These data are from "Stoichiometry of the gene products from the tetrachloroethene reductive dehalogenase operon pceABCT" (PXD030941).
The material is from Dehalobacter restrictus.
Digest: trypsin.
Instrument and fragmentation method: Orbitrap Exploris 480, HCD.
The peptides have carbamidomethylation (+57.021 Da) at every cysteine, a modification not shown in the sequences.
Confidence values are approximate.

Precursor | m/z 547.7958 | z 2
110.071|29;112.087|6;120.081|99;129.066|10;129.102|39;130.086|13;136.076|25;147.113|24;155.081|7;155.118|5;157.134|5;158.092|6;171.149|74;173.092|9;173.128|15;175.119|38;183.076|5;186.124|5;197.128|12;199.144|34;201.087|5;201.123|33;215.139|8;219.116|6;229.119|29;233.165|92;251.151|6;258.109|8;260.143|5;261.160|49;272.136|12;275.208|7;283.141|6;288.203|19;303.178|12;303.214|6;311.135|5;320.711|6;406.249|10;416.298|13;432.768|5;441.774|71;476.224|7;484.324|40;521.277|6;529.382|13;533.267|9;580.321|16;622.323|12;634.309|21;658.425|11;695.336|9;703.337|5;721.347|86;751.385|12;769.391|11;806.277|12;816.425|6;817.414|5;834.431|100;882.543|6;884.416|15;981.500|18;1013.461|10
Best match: LFLSTTEQR (confident)
Modified residues: none
Monoisotopic mass: 1093.5768 Da
Mass error: +0.2 ppm
Share of listed intensity explained: 46%
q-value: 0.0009
From protein: ATP-dependent DNA helicase (pcrA, A0A857DKK3)
Location: 620-628
Taxon: Dehalobacter restrictus
Order not shown by the fragments: T6-E7
Annotation:
- immonium R-NH3, 112.087
- immonium F, 120.081
- y1-NH3+, 158.092
- LS-CO internal, 173.128
- y1+, 175.119
- LS internal, 201.123
- a2+, 233.165
- EQ internal, 258.109
- b2+, 261.160
- y2+, 303.178
- y4+, 533.267
- y5+, 634.309
- y6-H2O+, 703.337
- y6+, 721.347
- y7-H2O+, 816.425
- y7+, 834.431
- y8+, 981.500